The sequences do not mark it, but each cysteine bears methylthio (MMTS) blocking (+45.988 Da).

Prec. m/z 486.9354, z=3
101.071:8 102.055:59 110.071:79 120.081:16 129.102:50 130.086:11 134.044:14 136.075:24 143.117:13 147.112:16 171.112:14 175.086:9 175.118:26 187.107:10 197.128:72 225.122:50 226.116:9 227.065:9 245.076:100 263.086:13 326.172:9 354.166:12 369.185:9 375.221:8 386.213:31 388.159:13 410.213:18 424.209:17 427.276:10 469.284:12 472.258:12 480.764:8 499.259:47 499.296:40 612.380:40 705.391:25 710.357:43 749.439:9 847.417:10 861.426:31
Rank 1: LRNDPNHILPNR [confident]
PTMs: none
Elemental formula: C62H103N23O18
Calculated monoisotopic mass: 1457.7851 Da
Precursor mass error: -0.5 ppm
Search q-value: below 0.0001
Ion assignments: 110.071 -> imm(H) | 499.259 -> b4 | 710.357 -> b6 | 499.296 -> y4 | 612.380 -> y5 | 386.213 -> y3 | 175.118 -> y1 | 424.209 -> b7 2+ | 472.258 -> y8-NH3 2+ | 847.417 -> b7 | 369.185 -> y3-NH3 | 749.439 -> y6 | 375.221 -> y6 2+

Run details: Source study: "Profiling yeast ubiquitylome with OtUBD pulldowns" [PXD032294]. The material is from Saccharomyces cerevisiae. The digest was prepared with trypsin. The spectra were recorded on Q Exactive.